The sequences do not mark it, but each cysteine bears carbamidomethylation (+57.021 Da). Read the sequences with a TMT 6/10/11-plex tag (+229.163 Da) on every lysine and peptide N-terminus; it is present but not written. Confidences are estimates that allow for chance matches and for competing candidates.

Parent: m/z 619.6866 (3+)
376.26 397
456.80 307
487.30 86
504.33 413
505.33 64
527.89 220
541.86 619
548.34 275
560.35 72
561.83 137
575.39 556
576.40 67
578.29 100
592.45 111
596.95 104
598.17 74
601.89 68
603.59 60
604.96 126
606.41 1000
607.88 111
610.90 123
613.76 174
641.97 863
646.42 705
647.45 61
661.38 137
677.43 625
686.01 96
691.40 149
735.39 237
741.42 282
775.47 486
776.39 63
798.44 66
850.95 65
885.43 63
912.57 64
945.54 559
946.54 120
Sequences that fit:
  WAFTPLHEAAQK (secure)
Elemental formula: C82[13C]8H135N19[15N]2O21
Theoretical neutral mass: 1856.0350 Da
Intensity explained: 81%
Neutral mass: 1856.038 Da
Peak assignments: 376.26 is y(1) | 456.80 is y(6)^2+ | 487.30 is b(2) | 504.33 is y(2) | 505.33 is y(2) 13C | 541.86 is b(7)^2+ | 561.83 is y(8)^2+ | 575.39 is y(3) | 576.40 is y(3) 13C | 603.59 is y(9)-18^2+ | 606.41 is a(3) or b(8)^2+ | 613.76 is p-18^3+ | 641.97 is b(9)^2+ | 646.42 is y(4) | 647.45 is y(4) 13C | 677.43 is b(10)^2+ | 686.01 is y(10)^2+ | 735.39 is b(4) | 741.42 is b(11)^2+ | 775.47 is y(5) | 776.39 is y(5) 13C | 912.57 is y(6) | 945.54 is b(6) | 946.54 is b(6) 13C

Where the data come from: The sample derives from Homo sapiens. Recorded for this sample: run type: fraction series; strain: Jurkat; material: cells; health: T-cell acute lymphoblastic leukemia cell line; time: 4 hours; tmt channels: vehicle (DMSO) x3, ALV1 1 µM, ALV2 1 µM; fraction: 1. Protease used: trypsin. MS instrument: Orbitrap Fusion Lumos | fragmentation: CID. Fragment m/z values are accurate only to about 0.5.